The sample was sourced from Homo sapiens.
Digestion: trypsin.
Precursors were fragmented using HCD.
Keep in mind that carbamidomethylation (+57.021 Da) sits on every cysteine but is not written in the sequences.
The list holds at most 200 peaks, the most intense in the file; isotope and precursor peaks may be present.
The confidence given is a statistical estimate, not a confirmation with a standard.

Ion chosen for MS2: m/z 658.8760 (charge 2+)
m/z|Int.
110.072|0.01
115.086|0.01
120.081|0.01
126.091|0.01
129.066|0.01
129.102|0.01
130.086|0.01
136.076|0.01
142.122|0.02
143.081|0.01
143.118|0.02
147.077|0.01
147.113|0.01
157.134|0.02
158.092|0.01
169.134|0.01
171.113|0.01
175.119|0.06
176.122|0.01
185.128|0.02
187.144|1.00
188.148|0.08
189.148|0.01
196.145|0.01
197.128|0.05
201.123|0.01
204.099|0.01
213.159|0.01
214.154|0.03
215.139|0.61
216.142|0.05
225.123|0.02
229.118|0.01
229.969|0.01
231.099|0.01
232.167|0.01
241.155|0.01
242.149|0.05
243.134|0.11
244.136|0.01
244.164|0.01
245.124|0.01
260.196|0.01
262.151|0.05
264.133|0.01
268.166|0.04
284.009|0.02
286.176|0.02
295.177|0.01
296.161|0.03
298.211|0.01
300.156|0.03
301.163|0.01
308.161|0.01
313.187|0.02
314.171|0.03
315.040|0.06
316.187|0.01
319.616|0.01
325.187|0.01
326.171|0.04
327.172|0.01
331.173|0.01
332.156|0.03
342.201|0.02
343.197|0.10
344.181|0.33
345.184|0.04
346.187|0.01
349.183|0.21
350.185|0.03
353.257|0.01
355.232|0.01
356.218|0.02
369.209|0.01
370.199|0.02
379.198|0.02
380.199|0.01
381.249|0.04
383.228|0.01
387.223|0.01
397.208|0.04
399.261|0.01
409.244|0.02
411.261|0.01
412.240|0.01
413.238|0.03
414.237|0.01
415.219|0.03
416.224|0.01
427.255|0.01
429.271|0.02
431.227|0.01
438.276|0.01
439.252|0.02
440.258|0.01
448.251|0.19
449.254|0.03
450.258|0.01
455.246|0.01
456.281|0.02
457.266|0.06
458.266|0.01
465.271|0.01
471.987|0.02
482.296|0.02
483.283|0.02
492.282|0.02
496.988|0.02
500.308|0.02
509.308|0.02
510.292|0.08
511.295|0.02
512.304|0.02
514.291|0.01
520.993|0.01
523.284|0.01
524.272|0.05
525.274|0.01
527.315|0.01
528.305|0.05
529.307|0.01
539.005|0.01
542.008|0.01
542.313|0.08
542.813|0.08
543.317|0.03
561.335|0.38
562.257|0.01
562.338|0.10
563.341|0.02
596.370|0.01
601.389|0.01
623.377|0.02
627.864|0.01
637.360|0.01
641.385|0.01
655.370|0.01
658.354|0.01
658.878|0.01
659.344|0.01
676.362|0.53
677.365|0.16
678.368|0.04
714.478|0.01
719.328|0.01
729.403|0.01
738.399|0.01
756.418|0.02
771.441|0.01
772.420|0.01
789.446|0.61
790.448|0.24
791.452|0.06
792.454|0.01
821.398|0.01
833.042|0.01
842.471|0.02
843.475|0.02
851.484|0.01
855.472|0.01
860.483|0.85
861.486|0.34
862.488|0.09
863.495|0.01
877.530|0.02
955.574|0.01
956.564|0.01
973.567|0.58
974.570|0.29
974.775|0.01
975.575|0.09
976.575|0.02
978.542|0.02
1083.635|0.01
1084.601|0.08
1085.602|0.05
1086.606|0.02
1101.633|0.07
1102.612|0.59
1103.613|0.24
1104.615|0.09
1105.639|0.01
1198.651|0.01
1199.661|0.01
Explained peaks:
175.119 y1
262.151 y2
349.183 y3
448.251 y4
561.335 y5
676.362 y6
789.446 y7
860.483 y8
973.567 y9
1102.612 y10
215.139 b2
344.181 b3
457.266 b4
528.305 b5
641.385 b6
756.418 b7
158.092 y1-NH3
245.124 y2-NH3
331.173 y3-H2O
332.156 y3-NH3
431.227 y4-NH3
771.441 y7-H2O
772.420 y7-NH3
842.471 y8-H2O
1084.601 y10-H2O
197.128 b2-H2O
326.171 b3-H2O
439.252 b4-H2O
510.292 b5-H2O
623.377 b6-H2O
738.399 b7-H2O
851.484 b8-H2O
187.144 a2
316.187 a3
429.271 a4
500.308 a5
658.878 precursor++
157.134 int(LA-CO)
185.128 int(LA)
201.123 int(LD-CO)
213.159 int(LV)
229.118 int(LD)
243.134 int(LQ[Deamidated])
298.211 int(LAL)
300.156 int(ALD)
314.171 int(Q[Deamidated]LA)
342.201 int(LDL)
356.218 int(LQ[Deamidated]L)
387.223 int(LVSS)
413.238 int(LALD)
415.219 int(DLVS)
427.255 int(LQ[Deamidated]LA)
176.122 y1 isotope
188.148 a2 isotope
189.148 a2 2nd isotope
216.142 b2 isotope
244.136 int(LQ[Deamidated]) isotope
327.172 b3-H2O isotope
345.184 b3 isotope
346.187 b3 2nd isotope
350.185 y3 isotope
416.224 int(DLVS) isotope
440.258 b4-H2O isotope
449.254 y4 isotope
450.258 y4 2nd isotope
458.266 b4 isotope
511.295 b5-H2O isotope
529.307 b5 isotope
562.338 y5 isotope
563.341 y5 2nd isotope
677.365 y6 isotope
678.368 y6 2nd isotope
790.448 y7 isotope
791.452 y7 2nd isotope
792.454 y7 3rd isotope
861.486 y8 isotope
862.488 y8 2nd isotope
863.495 y8 3rd isotope
974.570 y9 isotope
975.575 y9 2nd isotope
976.575 y9 3rd isotope
1085.602 y10-H2O isotope
1086.606 y10-H2O 2nd isotope
1103.613 y10 isotope
1104.615 y10 2nd isotope
Rank 1: TLQ[Deamidated]LALDLVSSR
Confidence in the match: 99%
Mods: deamidation on Q3 | Intensity explained: 86% | From protein: Coatomer subunit beta (COPB1, P53618) | Position in protein: 340-351